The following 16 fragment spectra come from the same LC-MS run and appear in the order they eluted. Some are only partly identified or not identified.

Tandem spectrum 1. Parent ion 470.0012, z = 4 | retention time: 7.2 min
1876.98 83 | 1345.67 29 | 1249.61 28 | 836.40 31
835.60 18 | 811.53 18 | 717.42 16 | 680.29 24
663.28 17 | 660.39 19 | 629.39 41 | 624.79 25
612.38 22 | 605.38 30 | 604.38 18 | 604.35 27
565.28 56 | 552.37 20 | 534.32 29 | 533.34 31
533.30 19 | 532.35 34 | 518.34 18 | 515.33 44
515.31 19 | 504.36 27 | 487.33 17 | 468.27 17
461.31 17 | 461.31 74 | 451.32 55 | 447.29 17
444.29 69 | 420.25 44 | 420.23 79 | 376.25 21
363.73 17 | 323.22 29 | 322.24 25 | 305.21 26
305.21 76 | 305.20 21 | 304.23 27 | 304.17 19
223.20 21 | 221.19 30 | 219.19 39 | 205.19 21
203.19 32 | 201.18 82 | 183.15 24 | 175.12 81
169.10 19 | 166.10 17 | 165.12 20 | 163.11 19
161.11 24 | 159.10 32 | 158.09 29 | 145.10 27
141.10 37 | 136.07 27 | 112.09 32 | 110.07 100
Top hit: [iTRAQ8plex]-RAPPLSDRDFNER
Reliability: 0.99
Intensity explained: 33%
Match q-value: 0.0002
Assigned peaks: 112.09 immonium R-NH3, 158.09 y1-NH3, 175.12 y1, 305.21 cleaved tag, 363.73 b4 2+, 461.31 b1, 504.36 a2, 515.33 b2-NH3, 532.35 b2, 565.28 y4, 612.38 b3-NH3, 624.79 y10 2+, 629.39 b3, 663.28 y5-NH3, 680.29 y5, 836.40 y6, 1345.67 y11, 1876.98 prec

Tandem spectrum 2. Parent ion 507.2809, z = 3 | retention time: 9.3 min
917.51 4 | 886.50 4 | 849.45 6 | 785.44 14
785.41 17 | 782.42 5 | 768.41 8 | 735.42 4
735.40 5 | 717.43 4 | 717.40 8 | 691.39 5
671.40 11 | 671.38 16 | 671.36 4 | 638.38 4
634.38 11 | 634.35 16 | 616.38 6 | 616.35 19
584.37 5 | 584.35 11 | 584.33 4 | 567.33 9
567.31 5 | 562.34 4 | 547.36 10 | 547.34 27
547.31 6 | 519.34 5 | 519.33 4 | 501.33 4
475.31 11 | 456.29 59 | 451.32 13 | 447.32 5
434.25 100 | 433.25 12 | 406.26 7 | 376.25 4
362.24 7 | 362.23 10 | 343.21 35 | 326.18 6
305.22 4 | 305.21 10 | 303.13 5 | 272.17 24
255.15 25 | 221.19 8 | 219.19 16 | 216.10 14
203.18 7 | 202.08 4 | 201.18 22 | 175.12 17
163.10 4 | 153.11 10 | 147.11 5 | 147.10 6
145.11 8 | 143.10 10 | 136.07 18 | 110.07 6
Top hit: [iTRAQ8plex]-ELSTNSQLAPR
Reliability: 0.99
Intensity explained: 56%
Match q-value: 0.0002
Assigned peaks: 175.12 y1, 202.08 int NS, 216.10 int TN, 255.15 y2-NH3, 272.17 y2, 305.21 cleaved tag, 326.18 y3-NH3, 343.21 y3, 406.26 a1, 434.25 b1, 456.29 y4, 519.34 a2, 547.34 b2, 567.33 y5-NH3, 584.35 y5, 616.35 b3-H2O, 671.38 y6, 717.40 b4-H2O, 735.42 b4, 768.41 y7-NH3, 785.44 y7, 849.45 b5

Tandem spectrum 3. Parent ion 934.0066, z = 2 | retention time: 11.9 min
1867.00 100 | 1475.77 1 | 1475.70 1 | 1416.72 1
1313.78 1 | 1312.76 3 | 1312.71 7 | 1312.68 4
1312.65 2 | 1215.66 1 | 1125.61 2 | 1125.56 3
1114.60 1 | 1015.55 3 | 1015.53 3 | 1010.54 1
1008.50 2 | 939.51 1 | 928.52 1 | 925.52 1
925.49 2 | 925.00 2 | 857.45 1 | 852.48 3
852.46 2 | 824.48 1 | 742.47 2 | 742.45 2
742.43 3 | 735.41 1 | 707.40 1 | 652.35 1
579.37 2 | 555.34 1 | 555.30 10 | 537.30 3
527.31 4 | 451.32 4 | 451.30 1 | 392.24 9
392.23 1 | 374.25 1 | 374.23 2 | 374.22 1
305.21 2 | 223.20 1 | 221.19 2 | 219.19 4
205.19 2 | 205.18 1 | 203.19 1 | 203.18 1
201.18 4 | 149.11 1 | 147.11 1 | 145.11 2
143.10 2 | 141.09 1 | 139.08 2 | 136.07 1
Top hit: [iTRAQ8plex]-SYPTVSADYQK[iTRAQ8plex]
Reliability: 0.99
Intensity explained: 71%
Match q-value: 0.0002
Assigned peaks: 136.07 immonium Y, 392.24 b1, 451.32 y1, 527.31 a2, 537.30 b2-H2O, 555.30 b2, 579.37 y2, 652.35 b3, 735.41 b4-H2O, 742.45 y3, 824.48 a5, 852.48 b5, 925.00 prec-H2O 2+, 925.49 prec-NH3 2+, 928.52 y5, 939.51 b6, 1010.54 b7, 1015.53 y6, 1114.60 y7, 1125.56 b8, 1215.66 y8, 1312.71 y9, 1475.77 y10, 1867.00 prec

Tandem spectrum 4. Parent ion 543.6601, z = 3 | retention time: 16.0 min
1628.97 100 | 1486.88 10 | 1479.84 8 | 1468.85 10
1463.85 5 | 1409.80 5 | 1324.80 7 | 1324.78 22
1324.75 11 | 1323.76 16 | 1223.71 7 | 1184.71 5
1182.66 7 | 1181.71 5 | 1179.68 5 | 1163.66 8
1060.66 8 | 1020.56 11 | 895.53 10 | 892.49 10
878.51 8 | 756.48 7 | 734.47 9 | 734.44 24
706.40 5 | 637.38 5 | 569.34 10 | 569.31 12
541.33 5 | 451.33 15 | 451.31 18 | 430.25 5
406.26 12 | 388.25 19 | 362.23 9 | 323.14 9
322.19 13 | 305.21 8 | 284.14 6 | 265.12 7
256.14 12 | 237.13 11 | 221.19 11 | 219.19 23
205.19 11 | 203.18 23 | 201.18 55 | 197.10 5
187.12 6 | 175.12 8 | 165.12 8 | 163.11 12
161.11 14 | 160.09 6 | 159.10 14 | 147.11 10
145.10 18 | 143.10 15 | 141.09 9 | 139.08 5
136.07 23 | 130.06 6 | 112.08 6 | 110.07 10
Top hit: [iTRAQ8plex]-TYLGRPWK[iTRAQ8plex]
Reliability: 0.90
Intensity explained: 29%
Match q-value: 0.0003
Assigned peaks: 136.07 immonium Y, 406.26 b1, 451.31 y1, 541.33 a2, 569.31 b2, 637.38 y2, 734.44 y3, 878.51 b5-NH3, 895.53 b5, 1060.66 y6, 1223.71 y7, 1628.97 prec

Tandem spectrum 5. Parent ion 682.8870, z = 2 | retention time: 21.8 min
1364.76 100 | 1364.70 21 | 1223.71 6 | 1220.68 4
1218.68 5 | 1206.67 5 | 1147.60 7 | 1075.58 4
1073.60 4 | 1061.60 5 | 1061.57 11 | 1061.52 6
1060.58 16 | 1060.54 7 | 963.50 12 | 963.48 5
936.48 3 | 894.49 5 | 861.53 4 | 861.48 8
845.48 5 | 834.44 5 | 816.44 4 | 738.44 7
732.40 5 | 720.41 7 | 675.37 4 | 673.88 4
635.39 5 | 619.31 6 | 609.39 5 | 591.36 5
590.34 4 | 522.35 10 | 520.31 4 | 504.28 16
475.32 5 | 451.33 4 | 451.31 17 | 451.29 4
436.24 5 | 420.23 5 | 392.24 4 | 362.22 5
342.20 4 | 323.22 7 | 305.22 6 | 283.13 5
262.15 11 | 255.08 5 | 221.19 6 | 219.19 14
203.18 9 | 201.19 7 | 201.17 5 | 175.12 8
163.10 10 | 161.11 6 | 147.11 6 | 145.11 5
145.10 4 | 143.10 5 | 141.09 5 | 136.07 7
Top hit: [iTRAQ8plex]-SQILDLESR
Reliability: 0.90
Intensity explained: 13%
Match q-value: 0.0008
Assigned peaks: 175.12 y1, 262.15 y2, 305.22 cleaved tag, 504.28 y4, 520.31 b2, 619.31 y5, 673.88 prec-H2O 2+, 732.40 y6, 845.48 y7

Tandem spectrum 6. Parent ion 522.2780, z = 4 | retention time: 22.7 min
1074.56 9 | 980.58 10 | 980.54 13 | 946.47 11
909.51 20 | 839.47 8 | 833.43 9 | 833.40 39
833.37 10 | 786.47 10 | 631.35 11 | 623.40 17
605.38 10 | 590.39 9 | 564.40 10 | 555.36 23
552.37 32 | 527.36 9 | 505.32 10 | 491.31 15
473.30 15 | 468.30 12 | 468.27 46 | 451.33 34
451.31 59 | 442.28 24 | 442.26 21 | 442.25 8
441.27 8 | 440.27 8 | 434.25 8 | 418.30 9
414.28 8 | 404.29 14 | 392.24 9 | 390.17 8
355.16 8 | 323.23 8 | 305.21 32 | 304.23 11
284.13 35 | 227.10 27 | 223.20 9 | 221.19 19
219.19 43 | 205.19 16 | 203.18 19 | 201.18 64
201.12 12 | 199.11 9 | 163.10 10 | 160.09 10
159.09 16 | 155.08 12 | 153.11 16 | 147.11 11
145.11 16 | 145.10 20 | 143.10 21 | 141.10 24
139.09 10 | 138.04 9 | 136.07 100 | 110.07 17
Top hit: [iTRAQ8plex]-YYSDLAGPEYATK[iTRAQ8plex]
Reliability: 0.99
Intensity explained: 35%
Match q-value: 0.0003
Assigned peaks: 136.07 immonium Y, 284.13 int GPE, 305.21 cleaved tag, 355.16 int AGPE, 451.31 y1, 468.27 b1, 552.37 y2, 623.40 y3, 631.35 b2, 786.47 y4, 833.40 b4, 946.47 b5, 1074.56 b7

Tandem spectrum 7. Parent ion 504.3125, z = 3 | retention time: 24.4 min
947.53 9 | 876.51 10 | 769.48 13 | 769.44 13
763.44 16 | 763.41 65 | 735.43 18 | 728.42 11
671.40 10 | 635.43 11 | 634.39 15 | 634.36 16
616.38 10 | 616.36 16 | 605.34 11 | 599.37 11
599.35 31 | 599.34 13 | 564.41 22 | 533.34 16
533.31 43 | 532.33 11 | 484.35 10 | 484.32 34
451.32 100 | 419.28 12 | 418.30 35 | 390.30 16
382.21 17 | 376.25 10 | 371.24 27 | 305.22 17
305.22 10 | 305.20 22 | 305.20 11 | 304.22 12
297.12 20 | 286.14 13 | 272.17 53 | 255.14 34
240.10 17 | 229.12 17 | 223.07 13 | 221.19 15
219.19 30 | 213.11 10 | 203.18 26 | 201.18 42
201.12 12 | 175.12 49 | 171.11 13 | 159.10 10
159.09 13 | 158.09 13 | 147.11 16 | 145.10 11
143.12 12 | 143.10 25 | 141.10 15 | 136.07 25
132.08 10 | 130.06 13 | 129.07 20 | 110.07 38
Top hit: [iTRAQ8plex]-IDTELALK[iTRAQ8plex]
Reliability: 0.99
Intensity explained: 26%
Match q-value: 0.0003
Assigned peaks: 390.30 a1, 418.30 b1, 451.32 y1, 533.31 b2, 564.41 y2, 616.36 b3-H2O, 634.36 b3, 635.43 y3, 763.41 b4, 876.51 b5, 947.53 b6

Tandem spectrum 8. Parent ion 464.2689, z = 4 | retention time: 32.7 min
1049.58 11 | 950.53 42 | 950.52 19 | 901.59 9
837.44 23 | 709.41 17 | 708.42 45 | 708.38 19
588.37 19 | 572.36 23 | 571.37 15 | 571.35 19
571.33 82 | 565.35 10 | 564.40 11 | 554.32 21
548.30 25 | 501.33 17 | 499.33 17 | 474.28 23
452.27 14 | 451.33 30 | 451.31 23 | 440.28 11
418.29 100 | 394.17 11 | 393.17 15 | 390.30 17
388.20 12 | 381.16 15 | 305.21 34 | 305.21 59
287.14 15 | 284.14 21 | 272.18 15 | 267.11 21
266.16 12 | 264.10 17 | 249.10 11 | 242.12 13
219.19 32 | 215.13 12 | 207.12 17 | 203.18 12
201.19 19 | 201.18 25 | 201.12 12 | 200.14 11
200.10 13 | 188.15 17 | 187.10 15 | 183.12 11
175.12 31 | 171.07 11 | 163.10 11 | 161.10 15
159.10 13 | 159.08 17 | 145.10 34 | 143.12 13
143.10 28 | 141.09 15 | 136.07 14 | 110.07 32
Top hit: [iTRAQ8plex]-ITSAQVLEHPWIR
Reliability: 0.99
Intensity explained: 33%
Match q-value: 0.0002
Assigned peaks: 110.07 immonium H, 175.12 y1, 305.21 cleaved tag, 390.30 a1, 418.29 b1, 474.28 y3, 501.33 b2-H2O, 554.32 y4-NH3, 571.33 y4, 588.37 b3-H2O, 708.38 y5, 837.44 y6, 950.52 y7, 1049.58 y8

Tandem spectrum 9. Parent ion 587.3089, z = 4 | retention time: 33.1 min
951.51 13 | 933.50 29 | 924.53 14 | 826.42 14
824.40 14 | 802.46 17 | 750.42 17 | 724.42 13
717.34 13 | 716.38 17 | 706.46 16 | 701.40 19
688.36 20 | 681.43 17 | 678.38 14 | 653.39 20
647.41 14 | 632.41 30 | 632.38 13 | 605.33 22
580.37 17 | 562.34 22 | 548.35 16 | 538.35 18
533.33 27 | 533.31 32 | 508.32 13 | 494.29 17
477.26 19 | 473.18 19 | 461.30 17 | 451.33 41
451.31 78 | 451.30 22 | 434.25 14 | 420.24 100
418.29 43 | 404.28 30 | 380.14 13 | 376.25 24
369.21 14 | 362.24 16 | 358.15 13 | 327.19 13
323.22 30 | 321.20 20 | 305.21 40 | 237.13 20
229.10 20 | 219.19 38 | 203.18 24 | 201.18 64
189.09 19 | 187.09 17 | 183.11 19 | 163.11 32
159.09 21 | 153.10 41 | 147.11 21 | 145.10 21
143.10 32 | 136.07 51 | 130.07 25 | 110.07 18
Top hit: [iTRAQ8plex]-DLVSTMPMENGWTEK[iTRAQ8plex]
Reliability: 0.98
Intensity explained: 26%
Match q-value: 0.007
Assigned peaks: 305.21 cleaved tag, 358.15 int PME, 420.24 b1, 434.25 y4 2+, 451.31 y1, 533.33 b2, 562.34 y2-H2O, 580.37 y2, 632.38 b3, 701.40 b4-H2O, 802.46 b5-H2O, 933.50 b6-H2O, 951.51 b6

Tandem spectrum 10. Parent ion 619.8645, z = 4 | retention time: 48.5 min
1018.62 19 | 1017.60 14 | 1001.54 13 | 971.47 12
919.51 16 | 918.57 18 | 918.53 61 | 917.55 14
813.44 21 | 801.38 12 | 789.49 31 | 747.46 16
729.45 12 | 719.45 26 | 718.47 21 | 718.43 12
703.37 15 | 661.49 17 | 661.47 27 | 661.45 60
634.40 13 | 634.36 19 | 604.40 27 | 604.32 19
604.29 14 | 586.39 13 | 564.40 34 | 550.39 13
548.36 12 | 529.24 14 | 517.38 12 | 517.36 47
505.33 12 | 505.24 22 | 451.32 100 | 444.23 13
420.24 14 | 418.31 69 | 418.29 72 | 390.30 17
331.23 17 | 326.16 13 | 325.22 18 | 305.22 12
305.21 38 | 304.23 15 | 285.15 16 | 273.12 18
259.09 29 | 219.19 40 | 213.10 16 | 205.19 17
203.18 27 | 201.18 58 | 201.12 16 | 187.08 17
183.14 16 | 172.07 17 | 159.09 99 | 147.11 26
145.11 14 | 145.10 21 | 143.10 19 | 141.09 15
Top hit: [iTRAQ8plex]-IVSNAEVIGNVATGWPIK[iTRAQ8plex]
Reliability: 0.99
Intensity explained: 36%
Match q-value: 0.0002
Assigned peaks: 159.09 immonium W, 273.12 int SNA, 285.15 int IGN, 331.23 y3 2+, 390.30 a1, 451.32 y1, 517.36 b2, 564.40 y2, 586.39 b3-H2O, 604.40 b3, 661.45 y3, 718.43 b4, 789.49 b5, 918.53 b6, 1017.60 b7

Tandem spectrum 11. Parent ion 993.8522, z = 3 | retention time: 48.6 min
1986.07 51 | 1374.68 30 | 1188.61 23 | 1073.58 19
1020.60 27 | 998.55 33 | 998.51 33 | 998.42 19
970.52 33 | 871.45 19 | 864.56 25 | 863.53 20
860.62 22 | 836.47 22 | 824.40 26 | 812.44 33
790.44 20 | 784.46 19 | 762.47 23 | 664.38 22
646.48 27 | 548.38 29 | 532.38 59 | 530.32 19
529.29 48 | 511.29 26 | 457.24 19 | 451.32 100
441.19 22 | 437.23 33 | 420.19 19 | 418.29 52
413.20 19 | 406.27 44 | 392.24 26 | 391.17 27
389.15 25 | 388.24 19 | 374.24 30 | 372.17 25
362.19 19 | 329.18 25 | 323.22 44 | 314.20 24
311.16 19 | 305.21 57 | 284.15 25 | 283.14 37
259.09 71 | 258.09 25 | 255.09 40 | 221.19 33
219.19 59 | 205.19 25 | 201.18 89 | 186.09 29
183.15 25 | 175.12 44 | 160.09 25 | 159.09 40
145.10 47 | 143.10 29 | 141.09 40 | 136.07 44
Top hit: [iTRAQ8plex]-SHPWWPGQIFESSDASPLAMK[iTRAQ8plex]
Reliability: 0.75
Lower-ranked matches: [iTRAQ8plex]-IWM[Oxidation]C[Carbamidomethyl]ISK[iTRAQ8plex]TVC[Carbamidomethyl]PC[Carbamidomethyl]VRLFER (0.05); anything else (0.20)
Another sequence also explains some of the peaks.
Assigned peaks (first sequence): 159.09 immonium W, 305.21 cleaved tag, 392.24 b1, 451.32 y1, 511.29 y7 2+, 529.29 b2, 812.44 b4, 863.53 y5, 998.51 b5

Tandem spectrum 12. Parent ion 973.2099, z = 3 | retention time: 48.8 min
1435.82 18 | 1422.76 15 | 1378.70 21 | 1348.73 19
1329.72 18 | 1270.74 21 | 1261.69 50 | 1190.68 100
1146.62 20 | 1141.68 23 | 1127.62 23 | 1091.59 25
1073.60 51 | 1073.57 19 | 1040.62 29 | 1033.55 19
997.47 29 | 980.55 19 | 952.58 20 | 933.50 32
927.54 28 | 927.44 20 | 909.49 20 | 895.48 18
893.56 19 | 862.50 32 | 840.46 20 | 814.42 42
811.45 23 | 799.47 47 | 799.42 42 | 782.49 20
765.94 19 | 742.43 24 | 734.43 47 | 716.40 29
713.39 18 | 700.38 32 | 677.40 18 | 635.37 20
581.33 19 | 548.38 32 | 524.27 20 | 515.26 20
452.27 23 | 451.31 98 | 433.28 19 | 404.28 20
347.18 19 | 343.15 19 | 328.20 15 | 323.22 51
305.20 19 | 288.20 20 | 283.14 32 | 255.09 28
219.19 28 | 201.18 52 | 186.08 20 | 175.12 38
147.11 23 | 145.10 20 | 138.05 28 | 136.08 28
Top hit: [iTRAQ8plex]-QTTVQATGVASSLVETIQGSGFK[iTRAQ8plex]
Reliability: 0.99
Intensity explained: 34%
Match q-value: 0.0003
Assigned peaks: 328.20 y3 2+, 433.28 b1, 451.31 y1, 635.37 b3, 734.43 b4, 742.43 y4, 799.47 y5, 862.50 b5, 933.50 y16-H2O 2+, 1040.62 y7, 1073.60 b8-H2O, 1091.59 b8, 1190.68 b9, 1261.69 b10, 1348.73 b11

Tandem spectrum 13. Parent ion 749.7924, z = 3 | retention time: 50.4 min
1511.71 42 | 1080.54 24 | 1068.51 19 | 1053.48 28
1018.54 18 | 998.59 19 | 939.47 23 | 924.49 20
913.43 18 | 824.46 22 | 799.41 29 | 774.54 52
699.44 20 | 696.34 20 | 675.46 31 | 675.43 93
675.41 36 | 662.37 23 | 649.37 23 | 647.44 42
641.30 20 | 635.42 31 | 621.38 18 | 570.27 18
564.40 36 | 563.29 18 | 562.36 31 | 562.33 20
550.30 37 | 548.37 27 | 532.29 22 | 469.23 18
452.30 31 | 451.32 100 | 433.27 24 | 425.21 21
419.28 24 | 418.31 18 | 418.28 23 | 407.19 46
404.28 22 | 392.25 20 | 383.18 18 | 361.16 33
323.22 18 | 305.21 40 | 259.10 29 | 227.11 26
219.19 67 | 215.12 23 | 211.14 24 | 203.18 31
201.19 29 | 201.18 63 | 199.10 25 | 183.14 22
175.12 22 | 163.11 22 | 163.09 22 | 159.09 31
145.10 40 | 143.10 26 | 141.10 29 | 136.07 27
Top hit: [iTRAQ8plex]-LSGLPPETVFQPLLK[iTRAQ8plex]
Reliability: 0.90
Intensity explained: 22%
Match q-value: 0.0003
Assigned peaks: 305.21 cleaved tag, 451.32 y1, 562.36 b3, 564.40 y2, 647.44 a4, 675.43 b4, 774.54 y4, 998.59 b7
Probable second peptide in the scan: [iTRAQ8plex]-STGVDGSGDVEANLATMYR [z=3] - 175.12 y1, 469.23 y3, 570.27 y4, 939.47 y8, 1068.51 y9

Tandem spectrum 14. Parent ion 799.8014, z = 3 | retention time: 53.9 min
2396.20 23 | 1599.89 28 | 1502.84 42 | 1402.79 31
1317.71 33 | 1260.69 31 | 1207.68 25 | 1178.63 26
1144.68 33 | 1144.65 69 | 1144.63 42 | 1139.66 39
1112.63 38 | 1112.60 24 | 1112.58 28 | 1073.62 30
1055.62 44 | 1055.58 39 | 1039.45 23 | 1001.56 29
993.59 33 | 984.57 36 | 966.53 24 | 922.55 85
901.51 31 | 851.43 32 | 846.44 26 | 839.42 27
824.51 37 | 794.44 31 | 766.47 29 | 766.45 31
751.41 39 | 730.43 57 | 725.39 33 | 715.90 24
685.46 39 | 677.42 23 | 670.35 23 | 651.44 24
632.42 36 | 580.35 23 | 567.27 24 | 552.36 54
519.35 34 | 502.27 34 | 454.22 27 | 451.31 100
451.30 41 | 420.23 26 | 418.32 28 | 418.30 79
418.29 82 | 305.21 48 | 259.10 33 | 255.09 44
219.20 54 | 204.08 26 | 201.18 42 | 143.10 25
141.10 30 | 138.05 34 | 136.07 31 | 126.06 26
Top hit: [iTRAQ8plex]-LPGISETAAIFAGVDVTK[iTRAQ8plex]
Reliability: 0.99
Intensity explained: 29%
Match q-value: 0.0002
Assigned peaks: 305.21 cleaved tag, 418.30 b1, 451.31 y1, 552.36 y2, 651.44 y3, 685.46 b4, 766.47 y4, 922.55 y6, 984.57 b7-H2O, 993.59 y7, 1055.62 b8-H2O, 1073.62 b8, 1144.65 b9

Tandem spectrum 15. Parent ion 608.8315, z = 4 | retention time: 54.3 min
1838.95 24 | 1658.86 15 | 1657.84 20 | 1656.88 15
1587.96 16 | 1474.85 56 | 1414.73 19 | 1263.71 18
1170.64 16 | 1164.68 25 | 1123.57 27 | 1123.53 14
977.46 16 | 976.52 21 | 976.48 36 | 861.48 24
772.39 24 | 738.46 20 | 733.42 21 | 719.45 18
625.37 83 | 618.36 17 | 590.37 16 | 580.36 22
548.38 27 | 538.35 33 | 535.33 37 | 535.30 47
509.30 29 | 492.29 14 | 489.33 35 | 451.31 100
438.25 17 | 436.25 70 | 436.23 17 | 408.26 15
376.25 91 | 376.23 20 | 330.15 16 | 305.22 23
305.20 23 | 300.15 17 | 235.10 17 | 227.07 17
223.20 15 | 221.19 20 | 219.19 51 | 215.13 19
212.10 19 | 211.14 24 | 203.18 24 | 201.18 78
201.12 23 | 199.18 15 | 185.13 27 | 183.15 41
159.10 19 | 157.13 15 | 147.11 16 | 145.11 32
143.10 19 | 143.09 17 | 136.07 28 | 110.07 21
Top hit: [iTRAQ8plex]-AIEDGADFIETDILSSK[iTRAQ8plex]
Reliability: 0.99
Intensity explained: 26%
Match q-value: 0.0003
Assigned peaks: 376.25 b1, 451.31 y1, 489.33 b2, 538.35 y2, 590.37 a3, 618.36 b3, 625.37 y3, 738.46 y4, 976.48 b7, 1123.57 b8

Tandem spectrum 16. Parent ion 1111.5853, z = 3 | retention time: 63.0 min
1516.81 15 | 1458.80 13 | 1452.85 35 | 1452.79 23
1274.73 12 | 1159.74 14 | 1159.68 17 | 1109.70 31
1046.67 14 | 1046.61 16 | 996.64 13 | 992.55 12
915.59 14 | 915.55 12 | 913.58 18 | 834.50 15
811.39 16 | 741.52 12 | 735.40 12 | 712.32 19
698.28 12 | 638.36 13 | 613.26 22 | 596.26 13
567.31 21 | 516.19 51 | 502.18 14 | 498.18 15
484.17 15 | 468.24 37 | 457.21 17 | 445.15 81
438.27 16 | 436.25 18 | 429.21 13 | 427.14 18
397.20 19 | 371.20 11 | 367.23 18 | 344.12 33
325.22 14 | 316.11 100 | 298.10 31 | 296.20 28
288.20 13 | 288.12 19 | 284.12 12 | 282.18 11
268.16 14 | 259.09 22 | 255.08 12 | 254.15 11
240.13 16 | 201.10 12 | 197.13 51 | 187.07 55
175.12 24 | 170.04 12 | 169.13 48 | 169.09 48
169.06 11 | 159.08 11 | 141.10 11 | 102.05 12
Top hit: [Acetyl]-SGEEAPVVAAEPVAPAIGEPMDIM[Oxidation]TALQLVLR
Reliability: 0.60
Lower-ranked matches: [Acetyl]-SGEEAPVVAAEPVAPAIGEPM[Oxidation]DIMTALQLVLR (0.30)
Too few site-determining ions to place the modification firmly.
Assigned peaks (first sequence): 102.05 a1, 159.08 a2, 169.06 b2-H2O, 175.12 y1, 187.07 b2, 240.13 int APA, 268.16 int APV, 282.18 int PAI, 288.12 a3, 288.20 y2, 298.10 b3-H2O, 316.11 b3, 344.12 int PMD, 427.14 b4-H2O, 436.25 int PVAPA, 438.27 int PVVAA, 445.15 b4, 457.21 int PMDI, 468.24 int PAIGE, 498.18 b5-H2O, 516.19 b5, 567.31 int PVVAAE, 712.32 b7, 811.39 b8, 913.58 y8, 992.55 y18 2+, 1109.70 y10-CH4SO, 1516.81 y13

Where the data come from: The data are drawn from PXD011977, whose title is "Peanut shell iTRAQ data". Sample from Arachis hypogaea. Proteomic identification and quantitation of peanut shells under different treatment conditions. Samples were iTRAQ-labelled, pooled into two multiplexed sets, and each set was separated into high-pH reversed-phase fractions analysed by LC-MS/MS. Sample conditions: run type: fraction series; material: shell; extract: high-pH reversed-phase peptide fraction; itraq channels: mixed treatment conditions. The protein sample was treated with trypsin for digestion. Instrument | TripleTOF 5600.